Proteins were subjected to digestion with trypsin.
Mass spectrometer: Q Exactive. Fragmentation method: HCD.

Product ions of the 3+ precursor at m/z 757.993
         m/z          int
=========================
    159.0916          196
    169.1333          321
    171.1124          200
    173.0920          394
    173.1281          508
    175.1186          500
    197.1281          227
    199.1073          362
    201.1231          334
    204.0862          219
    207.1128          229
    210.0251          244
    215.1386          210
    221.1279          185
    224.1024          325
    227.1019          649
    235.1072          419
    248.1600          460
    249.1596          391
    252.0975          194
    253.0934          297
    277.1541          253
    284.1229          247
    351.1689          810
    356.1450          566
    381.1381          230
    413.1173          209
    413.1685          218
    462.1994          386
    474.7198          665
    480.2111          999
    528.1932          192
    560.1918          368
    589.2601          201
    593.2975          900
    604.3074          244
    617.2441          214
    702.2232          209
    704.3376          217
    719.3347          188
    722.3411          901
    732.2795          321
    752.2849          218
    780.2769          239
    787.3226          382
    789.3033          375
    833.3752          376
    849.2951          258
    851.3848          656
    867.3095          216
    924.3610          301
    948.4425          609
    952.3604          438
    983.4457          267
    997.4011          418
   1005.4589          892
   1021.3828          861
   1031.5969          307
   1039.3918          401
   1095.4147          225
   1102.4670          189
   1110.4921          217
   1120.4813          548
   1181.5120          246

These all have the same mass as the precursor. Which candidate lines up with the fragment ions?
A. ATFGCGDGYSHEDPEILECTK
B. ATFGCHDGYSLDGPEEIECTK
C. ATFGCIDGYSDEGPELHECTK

ATFGCHDGYSLDGPEEIECTK, option B. b and y ions matched: 5 for A, 16 for B and 4 for C.

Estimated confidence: 0.99
Interpreted peaks: b2 (173.0920) | internal-SL-CO (173.1281) | internal-PE-CO (199.1073) | internal-SL (201.1231) | internal-PE (227.1019) | y2 (248.1600) | internal-HD (253.0934) | internal-GPE (284.1229) | y3 (351.1689) | internal-PEE (356.1450) | internal-GPEE (413.1685) | y4-H2O (462.1994) | y8²⁺ (474.7198) | y4 (480.2111) | y5 (593.2975) | b6 (617.2441) | y6-H2O (704.3376) | y6 (722.3411) | b7 (732.2795) | b8 (789.3033) | y7-H2O (833.3752) | y7 (851.3848) | a9 (924.3610) | y8 (948.4425) | b9 (952.3604) | y9 (1005.4589) | b10-H2O (1021.3828) | b10 (1039.3918) | y10-H2O (1102.4670) | y10 (1120.4813)